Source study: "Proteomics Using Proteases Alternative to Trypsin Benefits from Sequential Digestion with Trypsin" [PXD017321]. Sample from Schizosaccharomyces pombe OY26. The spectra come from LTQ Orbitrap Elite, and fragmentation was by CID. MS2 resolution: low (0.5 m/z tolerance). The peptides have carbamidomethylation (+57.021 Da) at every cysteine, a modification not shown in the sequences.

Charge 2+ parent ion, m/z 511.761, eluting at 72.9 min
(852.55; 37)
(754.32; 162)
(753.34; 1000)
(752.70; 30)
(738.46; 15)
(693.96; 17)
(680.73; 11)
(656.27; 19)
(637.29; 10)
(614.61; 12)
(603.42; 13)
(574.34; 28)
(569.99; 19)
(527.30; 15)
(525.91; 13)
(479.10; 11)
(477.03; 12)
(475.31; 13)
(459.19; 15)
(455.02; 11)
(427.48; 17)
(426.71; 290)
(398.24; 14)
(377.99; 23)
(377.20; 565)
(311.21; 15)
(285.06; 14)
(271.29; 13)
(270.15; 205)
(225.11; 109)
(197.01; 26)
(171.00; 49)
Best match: GLVPEEIHE
Estimated confidence: firm, 99%
Elemental formula: C45H71N11O16
Intensity explained: 82%
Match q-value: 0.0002
Protein match: NADP-specific glutamate dehydrogenase (gdh1, P78804)
Protein positions: 263-271
Organism: Schizosaccharomyces pombe
Residues whose order the peaks leave open: G1-L2, P4-E9
Ions assigned:
m/z 171.00: b2
m/z 270.15: b3
m/z 377.20: y6++
m/z 426.71: y7++
m/z 753.34: y6
m/z 754.32: y6 isotope
m/z 852.55: y7